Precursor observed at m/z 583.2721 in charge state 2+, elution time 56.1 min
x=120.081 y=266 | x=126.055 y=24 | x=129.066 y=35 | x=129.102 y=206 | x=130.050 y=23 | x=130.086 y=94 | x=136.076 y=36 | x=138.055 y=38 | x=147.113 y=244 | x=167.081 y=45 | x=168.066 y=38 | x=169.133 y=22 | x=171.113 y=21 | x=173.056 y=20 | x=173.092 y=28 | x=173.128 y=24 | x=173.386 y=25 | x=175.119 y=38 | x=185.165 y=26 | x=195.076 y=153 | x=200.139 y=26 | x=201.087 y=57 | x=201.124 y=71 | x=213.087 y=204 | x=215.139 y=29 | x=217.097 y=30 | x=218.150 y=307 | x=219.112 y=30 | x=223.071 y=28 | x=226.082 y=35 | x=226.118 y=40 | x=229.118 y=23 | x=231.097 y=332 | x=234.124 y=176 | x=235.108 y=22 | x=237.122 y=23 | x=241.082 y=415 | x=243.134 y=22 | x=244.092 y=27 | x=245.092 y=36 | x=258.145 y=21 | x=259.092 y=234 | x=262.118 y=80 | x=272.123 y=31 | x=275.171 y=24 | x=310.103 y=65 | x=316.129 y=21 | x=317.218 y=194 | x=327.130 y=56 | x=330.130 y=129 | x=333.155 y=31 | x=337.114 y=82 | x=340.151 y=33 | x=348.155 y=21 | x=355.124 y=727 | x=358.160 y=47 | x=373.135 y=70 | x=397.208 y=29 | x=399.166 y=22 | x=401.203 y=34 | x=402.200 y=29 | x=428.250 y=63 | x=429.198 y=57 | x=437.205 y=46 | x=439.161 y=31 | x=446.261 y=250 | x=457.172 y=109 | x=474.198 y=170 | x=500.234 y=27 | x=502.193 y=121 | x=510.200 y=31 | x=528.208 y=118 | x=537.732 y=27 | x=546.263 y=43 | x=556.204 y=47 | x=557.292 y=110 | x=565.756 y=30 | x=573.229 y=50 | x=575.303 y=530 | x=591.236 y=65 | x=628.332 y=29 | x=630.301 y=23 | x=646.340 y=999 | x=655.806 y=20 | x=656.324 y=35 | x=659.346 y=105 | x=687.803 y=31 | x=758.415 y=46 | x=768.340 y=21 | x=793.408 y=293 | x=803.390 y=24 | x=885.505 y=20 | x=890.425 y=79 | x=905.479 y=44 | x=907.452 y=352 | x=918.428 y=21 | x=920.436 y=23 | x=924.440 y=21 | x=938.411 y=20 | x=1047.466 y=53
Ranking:
1. EENFAEEVAK, 0.99
Modifications: none
Chemical formula: C50H76N12O20
Calculated mass: 1164.5299 Da
Precursor mass error: -0.2 ppm
Explained intensity: 73%
Cleavages seen: 8 of 9
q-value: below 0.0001
Stretches of unproven order: none
Annotation: y(1) at 147.11, y(2) at 218.15, y(3) at 317.22, y(4) at 446.26, y(5) at 575.30, y(6) at 646.34, y(7) at 793.41, y(7)²⁺ at 397.21, y(8) at 907.45, b(2) at 259.09, b(3) at 373.14, b(5) at 591.24, y(1)-H2O at 129.10, y(1)-NH3 at 130.09, y(2)-H2O at 200.14, y(2)-NH3 at 201.12, y(4)-H2O at 428.25, y(5)-H2O at 557.29, y(6)-H2O at 628.33, y(8)-NH3 at 890.43, b(2)-H2O at 241.08, b(3)-H2O at 355.12, b(4)-H2O at 502.19, b(5)-H2O at 573.23, a(2) at 231.10, int(VA) at 171.11, int(AE-CO) at 173.09, int(AE) at 201.09, int(FA) at 219.11, int(EN-H2O) at 226.08, int(EV) at 229.12, int(NF-CO) at 234.12, int(EN) at 244.09, int(NF) at 262.12, int(AEE) at 330.13, int(NFA) at 333.16, int(EEV-H2O) at 340.15, int(FAE) at 348.16, int(EEV) at 358.16, int(AEEV) at 429.20, imm F at 120.08

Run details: Conditions of this sample: organism: human gut microbiota; material: fecal microbes (stool). The protein sample was treated with trypsin for digestion. MS2 spectra: HCD, acquired on Orbitrap Fusion.